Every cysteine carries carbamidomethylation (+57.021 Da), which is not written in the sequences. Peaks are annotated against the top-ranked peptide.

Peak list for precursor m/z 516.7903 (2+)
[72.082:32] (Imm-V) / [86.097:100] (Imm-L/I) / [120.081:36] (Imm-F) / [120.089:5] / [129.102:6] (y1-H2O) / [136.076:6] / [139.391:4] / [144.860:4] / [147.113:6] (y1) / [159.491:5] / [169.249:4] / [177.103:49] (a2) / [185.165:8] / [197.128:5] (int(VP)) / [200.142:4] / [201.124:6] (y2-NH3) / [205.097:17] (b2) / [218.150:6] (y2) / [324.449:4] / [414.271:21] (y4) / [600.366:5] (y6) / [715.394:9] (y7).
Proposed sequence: GFLDSVPVAK
Probability: 0.99
Elemental formula: C48H77N11O14 | Precursor mass error: +0.9 ppm | Backbone bonds with an ion: 6 of 9 | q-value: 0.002 | From protein: ATP synthase subunit alpha (SMACR_05959, A0A8S8ZW40) | Location: 492-501 | Organism: Sordaria macrospora | Neutral mass: 1031.566 Da | Peptide ends: one end was not made by the enzyme | Residues the ladder does not order: G1-F2, S5-V6, P7-V8

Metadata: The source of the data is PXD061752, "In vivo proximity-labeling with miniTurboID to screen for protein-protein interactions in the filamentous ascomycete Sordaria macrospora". Sample organism: Sordaria macrospora. Sample conditions: material: mycelium, biotin affinity-enriched proteins; medium: Biomalt maize medium. Proteins were proteolysed with trypsin. Instrument = Q Exactive HF. The software merged each recognised isotope cluster into one peak at charge 1.